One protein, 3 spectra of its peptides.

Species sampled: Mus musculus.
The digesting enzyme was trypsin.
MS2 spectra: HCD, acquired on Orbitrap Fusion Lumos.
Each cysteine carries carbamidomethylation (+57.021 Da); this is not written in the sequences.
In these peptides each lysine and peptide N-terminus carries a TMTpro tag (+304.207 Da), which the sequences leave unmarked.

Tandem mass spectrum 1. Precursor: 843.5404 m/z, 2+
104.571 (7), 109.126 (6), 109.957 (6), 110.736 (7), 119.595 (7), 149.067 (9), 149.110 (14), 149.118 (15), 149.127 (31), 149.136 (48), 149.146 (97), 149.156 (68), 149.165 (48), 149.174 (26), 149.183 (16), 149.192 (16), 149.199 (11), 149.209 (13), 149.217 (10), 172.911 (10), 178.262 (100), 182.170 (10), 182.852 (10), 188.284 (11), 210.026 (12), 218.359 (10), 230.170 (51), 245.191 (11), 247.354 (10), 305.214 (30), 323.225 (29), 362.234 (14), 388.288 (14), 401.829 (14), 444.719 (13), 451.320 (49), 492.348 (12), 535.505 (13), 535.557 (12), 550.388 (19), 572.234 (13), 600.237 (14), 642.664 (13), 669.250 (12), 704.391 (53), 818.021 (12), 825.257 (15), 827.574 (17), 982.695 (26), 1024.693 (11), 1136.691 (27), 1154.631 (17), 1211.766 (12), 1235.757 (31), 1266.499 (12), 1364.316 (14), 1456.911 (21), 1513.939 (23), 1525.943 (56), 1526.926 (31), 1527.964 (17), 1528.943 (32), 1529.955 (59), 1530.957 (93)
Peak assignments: {"451.32": "y1", "550.39": "y2", "982.70": "y3", "1211.77": "y5", "362.23": "b1", "704.39": "b4", "1136.69": "b5", "1235.76": "b6", "305.21": "tag ion"}
First choice: GLNDKVK (95%)

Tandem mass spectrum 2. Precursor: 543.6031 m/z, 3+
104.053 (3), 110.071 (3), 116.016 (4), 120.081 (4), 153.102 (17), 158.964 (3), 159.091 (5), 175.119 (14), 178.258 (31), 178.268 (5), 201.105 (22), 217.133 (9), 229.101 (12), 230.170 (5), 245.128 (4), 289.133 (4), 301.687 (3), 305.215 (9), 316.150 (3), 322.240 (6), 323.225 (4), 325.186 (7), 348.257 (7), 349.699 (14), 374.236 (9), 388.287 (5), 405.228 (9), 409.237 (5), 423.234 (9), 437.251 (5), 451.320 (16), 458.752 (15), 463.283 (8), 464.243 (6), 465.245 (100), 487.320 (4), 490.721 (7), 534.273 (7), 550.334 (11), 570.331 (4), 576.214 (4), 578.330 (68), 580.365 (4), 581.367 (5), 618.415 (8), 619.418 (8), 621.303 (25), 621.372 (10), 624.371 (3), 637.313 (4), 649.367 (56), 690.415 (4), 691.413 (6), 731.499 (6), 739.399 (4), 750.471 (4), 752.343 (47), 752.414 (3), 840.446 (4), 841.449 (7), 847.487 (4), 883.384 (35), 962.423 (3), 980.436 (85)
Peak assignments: {"175.12": "y1", "405.23": "y3", "534.27": "y4", "621.30": "y5", "752.34": "y6", "883.38": "y7", "980.44": "y8", "490.72": "y8++", "465.25": "b1", "578.33": "b2", "649.37": "b3", "289.13": "y2-NH3", "962.42": "y8-H2O", "437.25": "a1", "550.33": "a2", "621.37": "a3", "201.11": "int PM-CO", "229.10": "int PM", "316.15": "int SEV", "576.21": "int PMMSE", "104.05": "immonium M", "305.22": "tag ion"}
First choice: CLAPMMSEVMR (99%)

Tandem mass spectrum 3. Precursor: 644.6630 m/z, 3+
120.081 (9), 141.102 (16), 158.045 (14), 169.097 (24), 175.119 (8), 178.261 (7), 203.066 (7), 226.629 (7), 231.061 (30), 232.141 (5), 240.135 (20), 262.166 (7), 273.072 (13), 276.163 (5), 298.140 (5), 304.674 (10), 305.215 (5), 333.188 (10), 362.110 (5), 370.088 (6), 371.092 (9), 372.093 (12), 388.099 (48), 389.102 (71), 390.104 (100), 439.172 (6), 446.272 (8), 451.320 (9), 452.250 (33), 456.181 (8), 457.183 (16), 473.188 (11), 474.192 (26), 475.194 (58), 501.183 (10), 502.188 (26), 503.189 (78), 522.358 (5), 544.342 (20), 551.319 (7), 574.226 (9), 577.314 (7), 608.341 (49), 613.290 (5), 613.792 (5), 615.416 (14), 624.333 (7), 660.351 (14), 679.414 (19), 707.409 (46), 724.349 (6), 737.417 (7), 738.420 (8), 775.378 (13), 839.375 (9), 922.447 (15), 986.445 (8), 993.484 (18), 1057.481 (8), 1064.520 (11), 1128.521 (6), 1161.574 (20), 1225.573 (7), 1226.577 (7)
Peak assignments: {"175.12": "y1", "232.14": "y2", "333.19": "y3", "446.27": "y4", "577.31": "y5", "724.35": "y6", "839.38": "y7", "986.45": "y8", "1057.48": "y9", "1128.52": "y10", "1225.57": "y11", "613.29": "y11++", "452.25": "b1", "551.32": "b2", "608.34": "b3", "707.41": "b4", "660.35": "y6-CH4SO", "775.38": "y7-CH4SO", "922.45": "y8-CH4SO", "993.48": "y9-CH4SO", "1064.52": "y10-CH4SO", "1161.57": "y11-CH4SO", "544.34": "b3-CH4SO", "679.41": "a4", "240.14": "int PAA", "120.08": "immonium F", "305.22": "tag ion", "613.79": "y11++ M+1", "1226.58": "y11 M+1"}
First choice: M(+15.99)VGVPAAFDM(+15.99)MLTGR (90%); alternatively M(+15.99)VGVPAAFDMM(+15.99)LTGR (5%)

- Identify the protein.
  Trifunctional enzyme subunit alpha, mitochondrial (Hadha, Q8BMS1).

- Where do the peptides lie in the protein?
  MVGVPAAFDMMLTGR (191-205), GLNDKVK (407-413), CLAPMMSEVMR (550-560).

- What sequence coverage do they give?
  covered=33; length=763 residues; coverage=4%